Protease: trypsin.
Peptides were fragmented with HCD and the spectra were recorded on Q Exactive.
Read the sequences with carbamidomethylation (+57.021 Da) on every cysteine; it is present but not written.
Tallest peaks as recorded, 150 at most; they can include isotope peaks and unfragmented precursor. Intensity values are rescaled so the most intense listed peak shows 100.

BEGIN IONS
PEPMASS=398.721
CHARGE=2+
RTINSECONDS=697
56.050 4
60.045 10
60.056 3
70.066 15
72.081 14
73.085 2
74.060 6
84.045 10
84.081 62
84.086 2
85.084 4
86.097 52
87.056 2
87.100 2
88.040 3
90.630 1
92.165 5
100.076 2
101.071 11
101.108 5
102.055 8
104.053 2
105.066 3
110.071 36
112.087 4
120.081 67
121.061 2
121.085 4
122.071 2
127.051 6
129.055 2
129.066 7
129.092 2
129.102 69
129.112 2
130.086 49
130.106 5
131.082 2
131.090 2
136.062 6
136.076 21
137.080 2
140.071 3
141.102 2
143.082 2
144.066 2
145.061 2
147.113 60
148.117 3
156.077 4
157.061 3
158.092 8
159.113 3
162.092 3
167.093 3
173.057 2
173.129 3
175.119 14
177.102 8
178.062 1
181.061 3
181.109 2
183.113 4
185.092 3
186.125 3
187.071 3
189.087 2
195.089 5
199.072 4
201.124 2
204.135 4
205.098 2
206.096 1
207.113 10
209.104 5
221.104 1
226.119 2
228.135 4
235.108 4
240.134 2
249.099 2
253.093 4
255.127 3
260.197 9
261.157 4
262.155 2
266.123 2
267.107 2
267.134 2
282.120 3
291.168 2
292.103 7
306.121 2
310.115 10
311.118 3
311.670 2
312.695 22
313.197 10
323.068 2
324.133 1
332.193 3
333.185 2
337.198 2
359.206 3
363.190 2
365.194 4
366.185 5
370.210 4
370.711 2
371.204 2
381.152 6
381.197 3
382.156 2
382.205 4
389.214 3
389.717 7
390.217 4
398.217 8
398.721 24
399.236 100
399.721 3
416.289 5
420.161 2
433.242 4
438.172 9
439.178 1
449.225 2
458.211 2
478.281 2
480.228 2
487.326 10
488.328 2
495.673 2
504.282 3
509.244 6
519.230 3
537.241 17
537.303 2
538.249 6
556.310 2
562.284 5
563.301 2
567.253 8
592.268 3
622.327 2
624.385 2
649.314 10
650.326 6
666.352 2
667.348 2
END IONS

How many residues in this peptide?
Residue count: 8.

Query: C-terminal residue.
Lysine, symbol K.

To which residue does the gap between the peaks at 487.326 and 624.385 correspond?
The spacing comes out at 137.059. That corresponds to histidine (H), residue mass 137.059.

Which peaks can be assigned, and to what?
147.113	y1
260.197	y2
416.289	y4
487.326	y5
624.385	y6
312.695	y6 2+
370.210	y7 2+
173.057	b2
310.115	b3
381.152	b4
438.172	b5
537.241	b6
650.326	b7
129.102	y1-H2O
130.086	y1-NH3
292.103	b3-H2O
420.161	b5-H2O
519.230	b6-H2O
145.061	a2
282.120	a3
389.717	precursor-H2O 2+
398.721	precursor 2+
228.135	internal-AGV
266.123	internal-HAG
324.133	internal-DHA
365.194	internal-HAGV
72.081	immonium V
84.081	immonium K-NH3
86.097	immonium L/I
88.040	immonium D
101.108	immonium K
110.071	immonium H
73.085	immonium V 13C
85.084	immonium K-NH3 13C
87.100	immonium L/I 13C
130.106	y1-H2O 13C
131.090	y1-NH3 13C
148.117	y1 13C
311.118	b3 13C
313.197	y6 2+ 13C
370.711	y7 2+ 13C
382.156	b4 13C
390.217	precursor-H2O 2+ 13C
439.178	b5 13C
488.328	y5 13C
538.249	b6 13C

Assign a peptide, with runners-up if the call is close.
GDHAGVLK, confident, 99%